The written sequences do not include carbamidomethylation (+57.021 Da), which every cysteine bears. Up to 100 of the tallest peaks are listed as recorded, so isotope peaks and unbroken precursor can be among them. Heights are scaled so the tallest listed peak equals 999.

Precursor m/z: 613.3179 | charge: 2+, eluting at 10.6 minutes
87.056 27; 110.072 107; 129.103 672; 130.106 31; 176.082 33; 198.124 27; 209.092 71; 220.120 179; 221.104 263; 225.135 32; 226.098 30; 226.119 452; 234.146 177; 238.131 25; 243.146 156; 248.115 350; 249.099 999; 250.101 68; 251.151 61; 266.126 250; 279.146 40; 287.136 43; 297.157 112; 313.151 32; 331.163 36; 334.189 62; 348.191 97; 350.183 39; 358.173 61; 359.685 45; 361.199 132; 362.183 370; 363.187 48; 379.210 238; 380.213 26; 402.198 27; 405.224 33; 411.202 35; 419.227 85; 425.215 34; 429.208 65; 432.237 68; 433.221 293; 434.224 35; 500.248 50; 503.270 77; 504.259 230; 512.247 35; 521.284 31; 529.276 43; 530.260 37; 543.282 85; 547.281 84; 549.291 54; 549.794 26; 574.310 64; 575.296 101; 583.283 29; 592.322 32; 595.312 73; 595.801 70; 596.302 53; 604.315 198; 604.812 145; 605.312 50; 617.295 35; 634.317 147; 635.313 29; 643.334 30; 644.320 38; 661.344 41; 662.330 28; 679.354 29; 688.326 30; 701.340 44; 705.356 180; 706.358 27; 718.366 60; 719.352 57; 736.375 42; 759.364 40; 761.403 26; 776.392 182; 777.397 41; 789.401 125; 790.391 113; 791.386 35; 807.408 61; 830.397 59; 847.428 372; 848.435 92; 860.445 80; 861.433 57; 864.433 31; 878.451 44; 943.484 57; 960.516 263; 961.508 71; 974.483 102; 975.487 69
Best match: QHLAAASGAANKS [firm]
Modifications: none; Calculated monoisotopic mass: 1224.6211 Da; Mass error: +0.1 ppm; Share of listed intensity explained: 71%; Bonds covered: 11 of 12; Residues whose order the peaks leave open: K12-S13
What each peak is: 87.056 [immonium N], 110.072 [immonium H], 234.146 [y2], 238.131 [a2], 243.146 [NK internal], 248.115 [b2-H2O], 249.099 [b2-NH3], 250.101 [b2-NH3 M+1], 251.151 [HL internal], 266.126 [b2], 287.136 [AASG internal], 331.163 [y3-NH3], 348.191 [y3], 359.685 [b8-H2O 2+], 361.199 [b3-H2O], 362.183 [b3-NH3], 363.187 [b3-NH3 M+1], 379.210 [b3], 380.213 [b3 M+1], 402.198 [y4-NH3], 419.227 [y4], 432.237 [b4-H2O], 433.221 [b4-NH3], 434.224 [b4-NH3 M+1], 503.270 [b5-H2O], 504.259 [b5-NH3], 521.284 [b5], 529.276 [y6-H2O], 530.260 [y6-NH3], 547.281 [y6], 549.291 [y12 2+], 549.794 [y12 2+ M+1], 574.310 [b6-H2O], 575.296 [b6-NH3], 592.322 [b6], 604.315 [parent-H2O 2+], 604.812 [parent-H2O 2+ M+1], 605.312 [parent-H2O 2+ M+2], 617.295 [y7-NH3], 634.317 [y7], 661.344 [b7-H2O], 662.330 [b7-NH3], 679.354 [b7], 688.326 [y8-NH3], 705.356 [y8], 706.358 [y8 M+1], 718.366 [b8-H2O], 719.352 [b8-NH3], 736.375 [b8], 759.364 [y9-NH3], 776.392 [y9], 777.397 [y9 M+1], 789.401 [b9-H2O], 790.391 [b9-NH3], 807.408 [b9], 830.397 [y10-NH3], 847.428 [y10], 848.435 [y10 M+1], 860.445 [b10-H2O], 878.451 [b10], 943.484 [y11-NH3], 960.516 [y11], 974.483 [b11-H2O], 975.487 [b11-H2O M+1]

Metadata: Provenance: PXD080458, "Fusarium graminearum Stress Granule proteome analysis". Organism: Fusarium graminearum. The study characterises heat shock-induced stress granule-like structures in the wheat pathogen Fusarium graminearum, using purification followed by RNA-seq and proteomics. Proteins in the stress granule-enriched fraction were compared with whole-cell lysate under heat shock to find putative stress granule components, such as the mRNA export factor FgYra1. Stress granule-enriched fraction separated by SDS-PAGE; bands excised and trypsin digested; EASY-nLC-1000 with PepMap C18, 90 min gradient; Q Exactive, positive mode, data-dependent top-10 HCD. The protease used was trypsin. Which instrument? Q Exactive.